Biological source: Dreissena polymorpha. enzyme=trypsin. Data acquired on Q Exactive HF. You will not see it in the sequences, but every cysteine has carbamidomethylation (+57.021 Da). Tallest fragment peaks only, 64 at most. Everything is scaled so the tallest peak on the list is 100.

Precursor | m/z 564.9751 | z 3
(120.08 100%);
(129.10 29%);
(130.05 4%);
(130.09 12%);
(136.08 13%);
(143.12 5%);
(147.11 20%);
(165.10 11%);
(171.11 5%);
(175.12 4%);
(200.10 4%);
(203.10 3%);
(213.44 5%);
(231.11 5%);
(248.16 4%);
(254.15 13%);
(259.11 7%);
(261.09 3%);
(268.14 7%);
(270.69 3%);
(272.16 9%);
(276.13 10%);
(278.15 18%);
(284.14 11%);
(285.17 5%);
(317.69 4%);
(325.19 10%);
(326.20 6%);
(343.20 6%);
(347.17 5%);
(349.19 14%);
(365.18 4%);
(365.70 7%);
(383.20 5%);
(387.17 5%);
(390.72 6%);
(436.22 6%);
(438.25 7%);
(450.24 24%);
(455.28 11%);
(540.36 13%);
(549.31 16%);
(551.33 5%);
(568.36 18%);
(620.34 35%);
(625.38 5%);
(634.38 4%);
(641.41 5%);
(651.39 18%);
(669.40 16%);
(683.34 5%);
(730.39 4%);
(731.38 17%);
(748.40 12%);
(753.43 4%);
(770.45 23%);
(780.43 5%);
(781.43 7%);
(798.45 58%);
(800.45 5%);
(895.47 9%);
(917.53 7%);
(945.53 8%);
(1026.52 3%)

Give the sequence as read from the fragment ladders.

Since the precursor at m/z 564.9751 has charge 3+, its neutral mass is 1691.903 Da.

y series, read from the C-terminus, starting from water plus a proton (19.018):
y1 147.11: +128.09 = K
y2 278.15: +131.04 = M
y3 349.19: +71.04 = A
y4 450.24: +101.05 = T
y5 549.31: +99.07 = V
y6 620.34: +71.03 = A
y7 748.40: +128.06 = Q
y8 895.47: +147.07 = F
Subtracting the last y ion from MH+: 797.44 = a gap, left open

From a start of one proton (1.007), the b ions read from the N-terminal end:
b2 285.17: +284.16 = a gap that could be Q + R
b4 455.28: +170.11 = a gap that could be A + V, or G + L/I
b5 568.36: +113.08 = L/I
b6 669.40: +101.04 = T
b7 798.45: +129.05 = E

The steps fix (284.16 Da)(170.11 Da)LTEFQAVTAMK, where a mass stands for residues that they leave open. I and L are not distinguished.

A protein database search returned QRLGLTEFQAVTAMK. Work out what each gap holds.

The gap of 284.16 is QR, calculated 284.160.
The gap of 170.11 is LG, calculated 170.106.
Peptide mass: 1691.903 Da (calculated).

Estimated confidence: 99%
What each peak is: {"120.08": "imm. F", "798.45": "b7", "620.34": "y6", "129.10": "y1-H2O", "450.24": "y4", "770.45": "a7", "147.11": "y1", "568.36": "b5", "278.15": "y2", "651.39": "b6-H2O", "731.38": "y7-NH3", "549.31": "y5", "669.40": "b6", "349.19": "y3", "254.15": "internal GLT-H2O", "540.36": "a5", "130.09": "y1-NH3", "748.40": "y7", "455.28": "b4", "276.13": "internal FQ", "895.47": "y8", "272.16": "internal GLT", "268.14": "b2-NH3", "781.43": "b7-NH3", "365.70": "y7-H2O^2", "438.25": "b4-NH3", "326.20": "b6-H2O^2", "390.72": "b7-H2O^2", "343.20": "internal AVTA", "285.17": "b2", "143.12": "internal LG-CO", "347.17": "internal FQA", "780.43": "b7-H2O", "641.41": "a6", "551.33": "b5-NH3", "171.11": "internal LG", "730.39": "y7-H2O", "200.10": "internal QA"}